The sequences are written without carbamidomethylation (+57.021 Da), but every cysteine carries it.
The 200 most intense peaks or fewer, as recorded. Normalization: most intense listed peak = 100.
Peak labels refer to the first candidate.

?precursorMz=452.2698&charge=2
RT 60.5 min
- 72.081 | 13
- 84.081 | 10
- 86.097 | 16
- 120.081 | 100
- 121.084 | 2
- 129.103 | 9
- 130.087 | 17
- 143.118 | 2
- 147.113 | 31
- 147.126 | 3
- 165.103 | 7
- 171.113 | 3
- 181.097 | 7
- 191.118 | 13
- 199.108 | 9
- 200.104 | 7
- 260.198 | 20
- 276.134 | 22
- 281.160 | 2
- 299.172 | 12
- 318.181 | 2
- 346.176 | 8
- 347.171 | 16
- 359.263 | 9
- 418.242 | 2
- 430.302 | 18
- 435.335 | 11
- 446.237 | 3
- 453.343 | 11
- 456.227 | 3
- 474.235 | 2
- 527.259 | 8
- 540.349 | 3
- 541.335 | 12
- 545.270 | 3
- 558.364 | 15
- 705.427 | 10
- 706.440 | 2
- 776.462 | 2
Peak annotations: Imm-V 72.081, Imm-K-NH3 84.081, Imm-L/I 86.097, Imm-F 120.081, Imm-F iso1 121.084, y1-H2O 129.103, y1-NH3 130.087, y1 147.113, a2 171.113, b2-H2O 181.097, b2 199.108, internal QA 200.104, y2 260.198, internal FQ 276.134, internal QAV 299.172, a3 318.181, b3 346.176, internal AFQ 347.171, y3 359.263, y4 430.302, a4 446.237, b4-H2O 456.227, b4 474.235, b5-H2O 527.259, y5-NH3 541.335, b5 545.270, y5 558.364, y6 705.427, y7 776.462
Top hit: (fo)-VAFQAVIK
Conf.: 0.90
Other possibilities: none in contention
Formula: C43H70N10O11 | Explained intensity: 88% | Cleavages seen: 7 of 7 | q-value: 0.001 | Observed mass: 902.525 Da | Residues whose order the peaks leave open: none

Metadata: Proteolysis was carried out with trypsin. Precursor fragmentation: HCD.